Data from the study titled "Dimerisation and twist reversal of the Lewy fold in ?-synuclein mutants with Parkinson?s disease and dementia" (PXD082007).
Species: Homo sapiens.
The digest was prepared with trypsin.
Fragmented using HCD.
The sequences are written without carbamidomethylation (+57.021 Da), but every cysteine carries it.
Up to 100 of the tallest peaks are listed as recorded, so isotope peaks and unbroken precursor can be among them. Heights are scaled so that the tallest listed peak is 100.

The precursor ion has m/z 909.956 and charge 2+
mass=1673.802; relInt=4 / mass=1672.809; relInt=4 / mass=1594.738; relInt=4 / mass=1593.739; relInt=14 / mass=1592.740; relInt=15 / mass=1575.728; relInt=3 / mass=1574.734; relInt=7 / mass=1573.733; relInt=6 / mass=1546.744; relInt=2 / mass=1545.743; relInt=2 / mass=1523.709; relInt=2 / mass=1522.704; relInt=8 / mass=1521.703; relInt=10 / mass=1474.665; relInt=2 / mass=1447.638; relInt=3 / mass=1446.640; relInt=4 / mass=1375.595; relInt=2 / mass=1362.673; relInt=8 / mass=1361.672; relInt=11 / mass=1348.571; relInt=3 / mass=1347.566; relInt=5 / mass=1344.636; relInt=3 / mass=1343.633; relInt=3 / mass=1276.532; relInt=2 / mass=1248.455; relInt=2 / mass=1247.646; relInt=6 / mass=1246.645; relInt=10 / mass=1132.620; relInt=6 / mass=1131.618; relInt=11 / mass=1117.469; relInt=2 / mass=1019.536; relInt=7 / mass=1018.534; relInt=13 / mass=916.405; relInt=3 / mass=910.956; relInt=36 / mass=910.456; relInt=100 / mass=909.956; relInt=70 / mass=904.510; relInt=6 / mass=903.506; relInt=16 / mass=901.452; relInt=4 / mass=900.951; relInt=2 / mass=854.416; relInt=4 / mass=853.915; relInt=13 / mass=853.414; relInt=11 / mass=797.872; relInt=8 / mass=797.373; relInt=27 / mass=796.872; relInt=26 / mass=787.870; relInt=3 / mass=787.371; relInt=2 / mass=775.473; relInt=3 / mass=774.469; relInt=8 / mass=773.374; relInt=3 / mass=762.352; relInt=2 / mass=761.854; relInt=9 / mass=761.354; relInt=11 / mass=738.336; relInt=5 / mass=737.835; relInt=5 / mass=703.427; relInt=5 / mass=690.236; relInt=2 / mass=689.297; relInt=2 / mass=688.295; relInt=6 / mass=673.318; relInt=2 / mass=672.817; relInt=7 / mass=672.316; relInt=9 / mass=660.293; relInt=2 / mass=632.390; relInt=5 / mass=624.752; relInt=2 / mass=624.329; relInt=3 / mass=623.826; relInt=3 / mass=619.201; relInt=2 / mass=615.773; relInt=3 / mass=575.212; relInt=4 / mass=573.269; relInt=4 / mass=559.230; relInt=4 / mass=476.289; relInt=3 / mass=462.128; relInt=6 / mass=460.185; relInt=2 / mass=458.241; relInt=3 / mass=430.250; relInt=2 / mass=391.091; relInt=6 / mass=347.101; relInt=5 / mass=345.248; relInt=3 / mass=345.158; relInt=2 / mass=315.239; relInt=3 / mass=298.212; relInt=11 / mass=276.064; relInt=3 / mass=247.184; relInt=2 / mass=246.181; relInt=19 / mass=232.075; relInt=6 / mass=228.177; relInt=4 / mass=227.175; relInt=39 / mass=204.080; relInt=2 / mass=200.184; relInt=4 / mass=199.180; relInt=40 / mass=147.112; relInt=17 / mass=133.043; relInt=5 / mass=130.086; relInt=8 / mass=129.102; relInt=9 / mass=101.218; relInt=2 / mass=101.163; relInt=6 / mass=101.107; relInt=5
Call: ILACDDLDEAARMVVK
Estimated confidence: secure, 99%
Chemical formula: C76H131N21O26S2 | Intensity explained: 93% | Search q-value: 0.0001 | Protein's organism: Homo sapiens | Precursor neutral mass: 1817.897 Da
Fragment matches:
| m/z | ion |
|---|---|
| 101.107 | K immonium |
| 129.102 | y1-H2O |
| 130.086 | y1-NH3 |
| 133.043 | C(cam) immonium |
| 147.112 | y1 |
| 199.180 | a2 |
| 200.184 | a2 isotope |
| 204.080 | internal AC-CO |
| 227.175 | b2 |
| 228.177 | b2 isotope |
| 232.075 | internal AC |
| 246.181 | y2 |
| 247.184 | y2 isotope |
| 276.064 | internal CD |
| 298.212 | b3 |
| 345.158 | internal LAC |
| 345.248 | y3 |
| 347.101 | internal ACD |
| 391.091 | internal CDD |
| 430.250 | a4 |
| 458.241 | b4 |
| 460.185 | internal LACD |
| 462.128 | internal ACDD |
| 476.289 | y4 |
| 573.269 | b5 |
| 623.826 | y11++ |
| 624.329 | y11++ isotope |
| 632.390 | y5 |
| 672.316 | b12++ |
| 672.817 | b12++ isotope |
| 673.318 | b12++ 2nd isotope |
| 688.295 | b6 |
| 689.297 | b6 isotope |
| 703.427 | y6 |
| 737.835 | b13++ |
| 738.336 | b13++ isotope |
| 761.354 | y13++ |
| 761.854 | y13++ isotope |
| 762.352 | y13++ 2nd isotope |
| 774.469 | y7 |
| 775.473 | y7 isotope |
| 787.371 | b14++ |
| 787.870 | y14-H2O++ |
| 796.872 | y14++ |
| 797.373 | y14++ isotope |
| 797.872 | y14++ 2nd isotope |
| 853.414 | y15++ |
| 853.915 | y15++ isotope |
| 854.416 | y15++ 2nd isotope |
| 900.951 | prec-H2O++ |
| 901.452 | prec-H2O++ isotope |
| 903.506 | y8 |
| 904.510 | y8 isotope |
| 909.956 | prec++ |
| 910.456 | prec++ isotope |
| 910.956 | prec++ 2nd isotope |
| 916.405 | b8 |
| 1018.534 | y9 |
| 1019.536 | y9 isotope |
| 1131.618 | y10 |
| 1132.620 | y10 isotope |
| 1246.645 | y11 |
| 1247.646 | y11 isotope |
| 1343.633 | b12 |
| 1344.636 | b12 isotope |
| 1361.672 | y12 |
| 1362.673 | y12 isotope |
| 1474.665 | b13 |
| 1521.703 | y13 |
| 1522.704 | y13 isotope |
| 1523.709 | y13 2nd isotope |
| 1545.743 | a14 |
| 1546.744 | a14 isotope |
| 1573.733 | b14 |
| 1574.734 | y14-H2O |
| 1575.728 | y14-H2O isotope |
| 1592.740 | y14 |
| 1593.739 | y14 isotope |
| 1594.738 | y14 2nd isotope |
| 1672.809 | b15 |
| 1673.802 | b15 isotope |